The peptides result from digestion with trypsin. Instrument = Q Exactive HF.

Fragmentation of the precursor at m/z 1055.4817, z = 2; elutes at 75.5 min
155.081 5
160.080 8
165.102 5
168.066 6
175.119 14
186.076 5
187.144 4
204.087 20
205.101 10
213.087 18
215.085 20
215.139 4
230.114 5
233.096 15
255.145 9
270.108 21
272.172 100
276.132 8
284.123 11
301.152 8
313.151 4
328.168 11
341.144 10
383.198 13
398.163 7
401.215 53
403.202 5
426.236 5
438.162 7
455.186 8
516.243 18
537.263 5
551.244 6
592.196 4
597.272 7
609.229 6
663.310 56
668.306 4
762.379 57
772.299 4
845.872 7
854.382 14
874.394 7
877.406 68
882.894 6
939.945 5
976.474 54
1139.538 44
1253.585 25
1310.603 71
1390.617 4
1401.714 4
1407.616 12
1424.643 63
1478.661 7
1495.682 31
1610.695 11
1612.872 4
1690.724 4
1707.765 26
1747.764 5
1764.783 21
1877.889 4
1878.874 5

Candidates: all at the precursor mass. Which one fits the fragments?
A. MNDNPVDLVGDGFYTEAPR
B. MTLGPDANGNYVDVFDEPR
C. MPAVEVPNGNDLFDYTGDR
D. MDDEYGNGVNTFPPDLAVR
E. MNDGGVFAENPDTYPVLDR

Option B. Ion types: b and y; matched: 2 for A, 20 for B, 2 for C, 1 for D and 2 for E.

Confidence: very strong, 99%
Interpreted peaks: 175.119 [y1]; 272.172 [y2]; 401.215 [y3]; 516.243 [y4]; 663.310 [y5]; 762.379 [y6]; 877.406 [y7]; 976.474 [y8]; 1139.538 [y9]; 1253.585 [y10]; 1310.603 [y11]; 1424.643 [y12]; 1495.682 [y13]; 1610.695 [y14]; 1707.765 [y15]; 854.382 [y15++]; 1764.783 [y16]; 882.894 [y16++]; 233.096 [b2]; 403.202 [b4]; 255.145 [y2-NH3]; 1407.616 [y12-NH3]; 1478.661 [y13-NH3]; 1690.724 [y15-NH3]; 845.872 [y15-NH3++]; 1747.764 [y16-NH3]; 215.085 [b2-H2O]; 328.168 [b3-H2O]; 597.272 [b6-H2O]; 668.306 [b7-H2O]; 205.101 [a2]; 155.081 [int. GP]; 187.144 [int. TL-CO]; 213.087 [int. PD]; 215.139 [int. TL]; 270.108 [int. GPD]; 284.123 [int. PDA]; 341.144 [int. GPDA]; 455.186 [int. PDANG]